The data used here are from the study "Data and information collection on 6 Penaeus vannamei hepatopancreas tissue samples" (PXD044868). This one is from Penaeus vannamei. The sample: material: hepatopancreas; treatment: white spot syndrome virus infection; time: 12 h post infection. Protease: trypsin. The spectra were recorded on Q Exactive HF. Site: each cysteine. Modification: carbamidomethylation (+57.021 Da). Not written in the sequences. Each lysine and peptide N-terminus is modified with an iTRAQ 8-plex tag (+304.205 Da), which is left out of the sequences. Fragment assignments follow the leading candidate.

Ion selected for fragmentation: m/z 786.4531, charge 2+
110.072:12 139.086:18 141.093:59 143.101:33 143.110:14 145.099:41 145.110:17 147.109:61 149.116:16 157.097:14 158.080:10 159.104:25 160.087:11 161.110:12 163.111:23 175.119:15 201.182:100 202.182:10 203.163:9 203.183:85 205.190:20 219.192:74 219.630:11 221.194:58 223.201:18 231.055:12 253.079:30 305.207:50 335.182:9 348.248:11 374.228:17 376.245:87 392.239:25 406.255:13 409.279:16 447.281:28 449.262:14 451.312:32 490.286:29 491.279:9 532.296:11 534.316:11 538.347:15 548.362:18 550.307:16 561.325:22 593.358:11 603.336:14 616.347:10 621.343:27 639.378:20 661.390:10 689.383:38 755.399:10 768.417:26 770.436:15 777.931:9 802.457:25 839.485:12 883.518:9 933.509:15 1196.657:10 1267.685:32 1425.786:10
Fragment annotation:
b_1 376.245
b_4 689.383
y_1 451.312
b_2 490.286
b_5 802.457
b_3 561.325
y_2 538.347
b_6 933.509
y_4 770.436
a_1 348.248
a_4 661.390
y_8 1196.657
precursor-NH3(2+) 777.931
y_5 883.518
Peptide call: ANAQLMTSK
Assignment confidence: secure
Mods: only the fixed ones
Calculated mass: 1570.8962 Da
Error: -2.9 ppm
Intensity explained: 21%
Backbone bonds with an ion: 8 of 8
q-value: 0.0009
Protein's organism: Penaeus vannamei
Neutral mass: 1570.892 Da
Order not fixed by the main ion series: none